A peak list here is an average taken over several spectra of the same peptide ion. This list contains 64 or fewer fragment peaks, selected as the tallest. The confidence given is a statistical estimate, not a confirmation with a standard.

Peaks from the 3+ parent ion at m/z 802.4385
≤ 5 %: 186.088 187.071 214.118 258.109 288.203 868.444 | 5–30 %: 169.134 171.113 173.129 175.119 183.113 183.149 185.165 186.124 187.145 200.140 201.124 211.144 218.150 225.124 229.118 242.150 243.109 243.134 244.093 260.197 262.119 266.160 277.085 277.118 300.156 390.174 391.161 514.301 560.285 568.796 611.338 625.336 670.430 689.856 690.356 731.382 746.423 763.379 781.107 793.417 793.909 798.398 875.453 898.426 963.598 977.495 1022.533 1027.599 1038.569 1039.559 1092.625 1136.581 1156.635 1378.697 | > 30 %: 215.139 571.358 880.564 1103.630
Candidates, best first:
#1 HKGPLNVFENIEM[Oxidation]PLVPVLSR, 0.99
Modified residues: oxidation on M13 | Formula: C109H177N29O30S | Theoretical neutral mass: 2404.2937 Da | Explained intensity: 69% | Source protein: DNA polymerase I (polA, P00582) | Organism: Escherichia coli | Order not fixed by the main ion series: H1-K2, G3-V7, F8-E9, P14-L15, P17-S20
Peaks accounted for: 173.129 [LS-28 internal]; 175.119 [y1]; 183.113 [LS-18 internal]; 183.149 [PL-28 internal]; 186.124 [KG internal]; 201.124 [LS internal]; 211.144 [PL internal]; 214.118 [NV internal]; 215.139 [IE-28 internal]; 225.124 [IE-18 internal]; 243.134 [IE internal]; 244.093 [EN internal]; 266.160 [b2]; 277.085 [EM[Oxidation] internal]; 277.118 [FE internal]; 390.174 [IEM[Oxidation] internal]; 391.161 [FEN internal]; 514.301 [y9(2+)]; 560.285 [b10-17(2+)]; 568.796 [b10(2+)]; 571.358 [y5]; 625.336 [b11(2+)]; 670.430 [y6]; 689.856 [b12(2+)]; 690.356 [b12(2+)+i]; 746.423 [b7]; 763.379 [b13(2+)]; 781.107 [precursor-64(3+)]; 868.444 [b15(2+)]; 880.564 [y8]; 963.598 [y9-64]; 1022.533 [b9]; 1027.599 [y9]; 1092.625 [y10-64]; 1136.581 [b10]; 1156.635 [y10]; 1378.697 [b12]

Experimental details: The sample comes from Escherichia coli. Ions fragmented via HCD.